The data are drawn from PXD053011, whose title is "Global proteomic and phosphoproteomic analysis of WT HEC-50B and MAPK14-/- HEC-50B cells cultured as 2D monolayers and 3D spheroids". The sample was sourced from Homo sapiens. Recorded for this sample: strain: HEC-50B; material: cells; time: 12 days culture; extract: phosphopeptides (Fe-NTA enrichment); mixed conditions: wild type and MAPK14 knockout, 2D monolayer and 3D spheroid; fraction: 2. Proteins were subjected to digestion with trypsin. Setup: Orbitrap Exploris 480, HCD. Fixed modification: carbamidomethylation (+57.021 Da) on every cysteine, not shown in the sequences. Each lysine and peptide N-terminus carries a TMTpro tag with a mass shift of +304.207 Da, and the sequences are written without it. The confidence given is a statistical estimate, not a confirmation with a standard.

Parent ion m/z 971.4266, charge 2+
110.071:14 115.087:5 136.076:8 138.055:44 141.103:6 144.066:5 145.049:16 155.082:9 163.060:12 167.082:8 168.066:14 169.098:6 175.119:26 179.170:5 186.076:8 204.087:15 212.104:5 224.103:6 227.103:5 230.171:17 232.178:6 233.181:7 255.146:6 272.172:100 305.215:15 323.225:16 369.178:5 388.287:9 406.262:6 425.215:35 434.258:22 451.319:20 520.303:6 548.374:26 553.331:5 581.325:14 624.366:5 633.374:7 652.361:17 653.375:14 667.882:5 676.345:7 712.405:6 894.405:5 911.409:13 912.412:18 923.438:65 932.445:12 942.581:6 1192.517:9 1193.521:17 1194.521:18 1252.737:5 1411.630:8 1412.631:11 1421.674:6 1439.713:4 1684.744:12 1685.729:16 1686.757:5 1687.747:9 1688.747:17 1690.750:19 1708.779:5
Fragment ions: y3 at 425.22, y1 at 175.12, b1 at 434.26, b3 at 652.36, intact tag at 305.22, b2 at 581.33, y7 at 911.41, y10-H3PO4 at 1192.52, immonium Y at 136.08, a1 at 406.26, a2 at 553.33, a3 at 624.37
Candidate: EFAPS(+79.97)DEELDSYR (0.99)
Calculated monoisotopic mass: 1940.8366 Da; Backbone bonds with an ion: 6 of 12; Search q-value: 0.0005; Source protein: Sperm-associated antigen 7 (SPAG7, O75391); Taxon: Homo sapiens